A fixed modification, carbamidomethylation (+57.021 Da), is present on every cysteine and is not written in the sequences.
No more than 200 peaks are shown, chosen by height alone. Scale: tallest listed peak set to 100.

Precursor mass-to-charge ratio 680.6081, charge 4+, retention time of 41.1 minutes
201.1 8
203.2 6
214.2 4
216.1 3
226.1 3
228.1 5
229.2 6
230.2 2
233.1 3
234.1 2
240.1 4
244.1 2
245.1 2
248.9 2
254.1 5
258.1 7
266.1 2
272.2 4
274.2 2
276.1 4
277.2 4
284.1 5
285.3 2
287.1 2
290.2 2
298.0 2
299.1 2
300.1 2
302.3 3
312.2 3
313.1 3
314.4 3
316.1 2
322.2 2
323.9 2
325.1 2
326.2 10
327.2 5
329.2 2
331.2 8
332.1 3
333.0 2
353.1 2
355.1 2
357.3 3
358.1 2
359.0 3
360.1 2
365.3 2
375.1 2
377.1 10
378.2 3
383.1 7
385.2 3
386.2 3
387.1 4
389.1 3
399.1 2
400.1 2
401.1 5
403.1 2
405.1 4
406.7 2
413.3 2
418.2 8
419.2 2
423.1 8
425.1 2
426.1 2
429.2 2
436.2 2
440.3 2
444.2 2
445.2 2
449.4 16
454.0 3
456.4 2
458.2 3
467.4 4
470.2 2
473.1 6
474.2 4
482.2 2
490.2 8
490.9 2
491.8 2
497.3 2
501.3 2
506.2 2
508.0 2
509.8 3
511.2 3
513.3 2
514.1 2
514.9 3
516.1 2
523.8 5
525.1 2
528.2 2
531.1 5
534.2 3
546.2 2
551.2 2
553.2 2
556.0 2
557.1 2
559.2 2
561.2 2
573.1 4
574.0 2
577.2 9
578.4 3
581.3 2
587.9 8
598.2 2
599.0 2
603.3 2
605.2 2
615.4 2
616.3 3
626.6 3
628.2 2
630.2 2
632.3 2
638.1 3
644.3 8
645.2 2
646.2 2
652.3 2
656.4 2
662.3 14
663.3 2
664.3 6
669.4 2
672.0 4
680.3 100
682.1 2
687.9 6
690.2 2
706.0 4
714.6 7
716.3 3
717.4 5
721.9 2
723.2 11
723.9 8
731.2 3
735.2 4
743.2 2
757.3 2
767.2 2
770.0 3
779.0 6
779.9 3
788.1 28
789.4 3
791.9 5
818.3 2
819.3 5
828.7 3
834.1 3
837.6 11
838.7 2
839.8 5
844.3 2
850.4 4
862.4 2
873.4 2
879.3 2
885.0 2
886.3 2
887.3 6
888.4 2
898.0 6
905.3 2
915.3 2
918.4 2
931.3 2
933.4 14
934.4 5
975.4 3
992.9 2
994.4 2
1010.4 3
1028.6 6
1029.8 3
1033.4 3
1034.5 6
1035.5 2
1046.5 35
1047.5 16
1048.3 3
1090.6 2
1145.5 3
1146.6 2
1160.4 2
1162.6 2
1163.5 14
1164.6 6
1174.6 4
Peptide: TTSISKDEAIVEATVKPVDASSLSDR (confidence 99%)
PTMs: none | Calculated monoisotopic mass: 2718.3923 Da | Precursor error: +4.0 ppm | Share of listed intensity explained: 22% | Bond coverage: 11 of 25 | Protein's organism: Bacillus subtilis | Measured neutral mass: 2718.403 Da | Order not shown by the fragments: T1-E8, I10-V11, T14-V15, K16-V18, S22-L23, S24-R26
Fragment matches:
ion	m/z
y3	377.1
y3 isotope	378.2
b9++	467.4
y4 or b5	490.2
y5	577.2
y11++	587.9
y6	664.3
y13++	687.9
b7-NH3	716.3
y14++	723.2
y7	735.2
y15++	788.1
b16++ or y16++	837.6
y8	850.4
b8	862.4
b9	933.4
b9 isotope	934.4
y10 or b10	1046.5
b11	1145.5
b11 isotope	1146.6
b23-NH3++ or b23-H2O++	1163.5
y11	1174.6

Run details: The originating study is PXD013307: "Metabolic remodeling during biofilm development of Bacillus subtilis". The material is from Bacillus subtilis subsp. subtilis NCIB 3610 = ATCC 6051 = DSM 10. Time-resolved study of metabolic remodeling during pellicle biofilm development in Bacillus subtilis, combining metabolomics, transcriptomics and proteomics. Biofilm cells were sampled at time points from 8 to 32 hours of growth; these runs are proteomic analyses of late biofilm time points. The sample: strain: NCIB 3610; material: pellicle biofilm cells; time: 32 h. The peptides result from digestion with trypsin. Ions fragmented via HCD. MS2 resolution: low (0.5 m/z tolerance).